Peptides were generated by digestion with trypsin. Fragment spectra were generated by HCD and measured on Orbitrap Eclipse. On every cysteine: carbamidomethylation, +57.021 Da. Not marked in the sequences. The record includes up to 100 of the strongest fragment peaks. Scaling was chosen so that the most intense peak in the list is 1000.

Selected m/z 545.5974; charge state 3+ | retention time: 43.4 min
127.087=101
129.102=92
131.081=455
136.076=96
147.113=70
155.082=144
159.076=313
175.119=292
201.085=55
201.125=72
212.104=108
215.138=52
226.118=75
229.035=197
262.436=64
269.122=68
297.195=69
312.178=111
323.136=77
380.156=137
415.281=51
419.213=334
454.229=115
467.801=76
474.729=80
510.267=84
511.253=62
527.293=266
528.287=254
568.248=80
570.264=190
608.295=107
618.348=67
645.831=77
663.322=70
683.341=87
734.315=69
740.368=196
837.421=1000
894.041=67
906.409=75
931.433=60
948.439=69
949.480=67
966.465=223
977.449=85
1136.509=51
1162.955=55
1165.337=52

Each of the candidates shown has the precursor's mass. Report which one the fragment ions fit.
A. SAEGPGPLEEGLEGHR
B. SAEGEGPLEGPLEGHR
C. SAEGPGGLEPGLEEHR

C fits best.

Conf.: confident
Ion assignments: {"internal-GP-CO": 127.09, "a(2)": 131.08, "internal-GP": 155.08, "b(2)": 159.08, "y(1)": 175.12, "internal-AE": 201.09, "internal-GPG": 212.10, "internal-GPGG": 269.12, "y(2)": 312.18, "y(7)++": 419.21, "internal-PGGLE": 454.23, "y(8)-H2O++": 474.73, "y(4)": 570.26, "y(12)++": 645.83, "y(5)": 683.34, "y(6)": 740.37, "y(7)": 837.42, "y(8)": 966.47}